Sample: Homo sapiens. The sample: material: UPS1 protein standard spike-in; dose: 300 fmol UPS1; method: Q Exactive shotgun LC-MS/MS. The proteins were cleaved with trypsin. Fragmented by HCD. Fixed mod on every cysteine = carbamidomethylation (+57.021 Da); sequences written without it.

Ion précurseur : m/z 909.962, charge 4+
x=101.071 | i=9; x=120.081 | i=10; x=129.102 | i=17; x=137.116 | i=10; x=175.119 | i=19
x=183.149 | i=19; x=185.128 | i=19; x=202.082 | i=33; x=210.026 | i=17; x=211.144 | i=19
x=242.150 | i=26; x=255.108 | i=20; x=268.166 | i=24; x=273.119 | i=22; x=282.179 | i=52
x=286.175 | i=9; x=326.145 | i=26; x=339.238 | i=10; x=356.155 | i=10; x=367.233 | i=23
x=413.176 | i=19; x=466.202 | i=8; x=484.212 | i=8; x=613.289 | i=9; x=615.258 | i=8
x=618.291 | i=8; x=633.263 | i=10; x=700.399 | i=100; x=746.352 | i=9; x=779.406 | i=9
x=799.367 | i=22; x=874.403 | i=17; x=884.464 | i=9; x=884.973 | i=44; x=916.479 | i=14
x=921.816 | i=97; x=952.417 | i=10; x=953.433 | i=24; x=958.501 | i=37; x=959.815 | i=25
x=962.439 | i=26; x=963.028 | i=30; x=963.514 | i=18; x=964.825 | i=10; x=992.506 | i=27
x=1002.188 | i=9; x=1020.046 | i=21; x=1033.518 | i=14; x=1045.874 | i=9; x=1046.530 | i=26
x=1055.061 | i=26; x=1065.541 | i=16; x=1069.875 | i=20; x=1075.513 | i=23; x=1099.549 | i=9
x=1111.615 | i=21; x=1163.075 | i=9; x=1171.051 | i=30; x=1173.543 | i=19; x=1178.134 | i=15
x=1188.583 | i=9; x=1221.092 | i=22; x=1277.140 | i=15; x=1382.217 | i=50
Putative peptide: AGGSASAMLQPLLDNQVGFKNMQNVEHVPLSLDR (0.90)
Molecular formula: C156H254N46O50S2 | Calculated monoisotopic mass: 3635.8188 Da | Matched intensity: 42% | From protein: Proteasome subunit beta type-1 (PSMB1, P20618) | Order not shown by the fragments: A1-S4, A5-A7, P11-L12, L13-D14, N15-V17, G18-V28, P29-D33
Identified fragments: 101.07 (a2), 120.08 (immonium F), 175.12 (y1), 202.08 (internal GGS), 255.11 (b4-H2O), 273.12 (b4), 326.15 (b5-H2O), 413.18 (b6-H2O), 484.21 (b7-H2O), 615.26 (b8-H2O), 633.26 (b8), 700.40 (y6), 746.35 (b9), 874.40 (b10), 921.82 (y24(3+)), 953.43 (b11-H2O), 992.51 (y17(2+)), 1002.19 (y26(3+)), 1033.52 (y18-NH3(2+)), 1045.87 (y27(3+)), 1163.08 (y20(2+)), 1277.14 (y22(2+)), 1382.22 (y24(2+))